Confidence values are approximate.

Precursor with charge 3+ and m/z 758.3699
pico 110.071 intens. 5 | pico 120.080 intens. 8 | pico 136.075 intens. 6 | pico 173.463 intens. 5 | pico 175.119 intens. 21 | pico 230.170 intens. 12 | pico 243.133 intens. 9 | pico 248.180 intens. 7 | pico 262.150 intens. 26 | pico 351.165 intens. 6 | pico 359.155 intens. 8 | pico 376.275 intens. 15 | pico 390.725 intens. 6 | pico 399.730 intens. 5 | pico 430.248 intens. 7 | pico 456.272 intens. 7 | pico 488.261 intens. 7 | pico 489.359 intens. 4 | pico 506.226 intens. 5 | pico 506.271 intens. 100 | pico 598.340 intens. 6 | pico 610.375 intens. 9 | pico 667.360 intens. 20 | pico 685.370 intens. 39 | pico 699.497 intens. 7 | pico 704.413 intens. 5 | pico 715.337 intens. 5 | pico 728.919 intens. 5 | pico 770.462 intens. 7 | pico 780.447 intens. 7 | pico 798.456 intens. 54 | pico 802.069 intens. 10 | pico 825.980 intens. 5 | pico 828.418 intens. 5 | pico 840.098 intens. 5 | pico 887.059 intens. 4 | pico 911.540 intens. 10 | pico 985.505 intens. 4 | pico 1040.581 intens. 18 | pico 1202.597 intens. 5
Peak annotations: F immonium = 120.080, Y immonium = 136.075, y1 = 175.119, tag ion = 230.170, int. IE = 243.133, y2 = 262.150, b2 = 430.248, y4-H2O = 488.261, y4 = 506.271, b4 = 598.340, b5-H2O = 667.360, b5 = 685.370, a6 = 770.462, b6-H2O = 780.447, b6 = 798.456, b7 = 911.540, b8 = 1040.581
Putative IDs:
- [TMT6plex]-EAPASIIELENYGC[Trioxidation]PFSR	0.80
- other	0.20
Precursor neutral mass: 2272.088 Da

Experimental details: Species: Thermochaetoides thermophila. Conditions of this sample: strain: CGMCC 3.17990; material: mycelium; medium: CCM medium; time: 3 days growth; temperature: 30, 50 and 55 °C mixed in one TMT set; fraction: 11. The protease used was trypsin. Note that the data were acquired on Q Exactive Plus with HCD fragmentation.